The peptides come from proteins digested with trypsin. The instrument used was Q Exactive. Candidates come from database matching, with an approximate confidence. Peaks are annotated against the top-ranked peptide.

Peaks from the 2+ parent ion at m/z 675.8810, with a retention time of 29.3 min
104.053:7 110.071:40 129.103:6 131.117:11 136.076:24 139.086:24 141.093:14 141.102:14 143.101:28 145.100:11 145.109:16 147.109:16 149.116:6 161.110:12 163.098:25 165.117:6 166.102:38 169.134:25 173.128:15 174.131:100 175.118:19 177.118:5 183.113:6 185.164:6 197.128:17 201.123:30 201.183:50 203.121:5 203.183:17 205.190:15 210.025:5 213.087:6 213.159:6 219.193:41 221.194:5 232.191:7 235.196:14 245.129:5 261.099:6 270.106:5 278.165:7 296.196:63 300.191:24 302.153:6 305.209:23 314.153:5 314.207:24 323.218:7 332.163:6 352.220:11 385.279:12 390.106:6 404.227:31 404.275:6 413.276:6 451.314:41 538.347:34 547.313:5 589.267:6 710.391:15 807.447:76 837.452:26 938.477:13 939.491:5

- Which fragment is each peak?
  451.314 -> y1, 538.347 -> y2, 710.391 -> y4, 807.447 -> y5, 404.227 -> y5^2, 938.477 -> y6, 201.123 -> b2, 314.207 -> b3, 413.276 -> b4, 183.113 -> b2-H2O, 296.196 -> b3-H2O, 173.128 -> a2, 385.279 -> a4, 270.106 -> int(PGD), 300.191 -> int(SLV), 104.053 -> imm(M), 305.209 -> whole tag

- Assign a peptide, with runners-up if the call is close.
  LSLVMPGDSK[iTRAQ8plex]
Estimated confidence: firm, 99%

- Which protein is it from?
  MHC class II beta antigen (G3F1Q3), residues 120 to 129.

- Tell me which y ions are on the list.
  y1, y2, y4, y5 and y6.